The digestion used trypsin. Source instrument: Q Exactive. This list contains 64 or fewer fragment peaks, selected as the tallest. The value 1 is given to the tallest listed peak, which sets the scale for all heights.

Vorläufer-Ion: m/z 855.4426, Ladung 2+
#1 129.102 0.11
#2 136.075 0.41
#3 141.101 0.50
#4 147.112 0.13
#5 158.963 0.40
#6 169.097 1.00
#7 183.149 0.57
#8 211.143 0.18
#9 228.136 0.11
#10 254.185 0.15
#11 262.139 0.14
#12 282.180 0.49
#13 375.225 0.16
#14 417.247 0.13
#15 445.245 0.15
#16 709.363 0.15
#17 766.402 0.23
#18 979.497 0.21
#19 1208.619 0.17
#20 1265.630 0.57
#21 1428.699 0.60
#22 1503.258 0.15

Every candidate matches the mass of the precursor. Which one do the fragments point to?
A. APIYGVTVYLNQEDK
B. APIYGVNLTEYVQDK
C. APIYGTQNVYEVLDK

C. Matched ions (b and y): 8 for A, 8 for B and 11 for C.

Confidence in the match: 99%
Identified fragments:
m/z 147.112: y1
m/z 262.139: y2
m/z 375.225: y3
m/z 766.402: y6
m/z 979.497: y8
m/z 1208.619: y10
m/z 1265.630: y11
m/z 1428.699: y12
m/z 169.097: b2
m/z 282.180: b3
m/z 445.245: b4
m/z 129.102: y1-H2O
m/z 141.101: a2
m/z 254.185: a3
m/z 417.247: a4
m/z 183.149: int PI-CO
m/z 211.143: int PI
m/z 136.075: imm. Y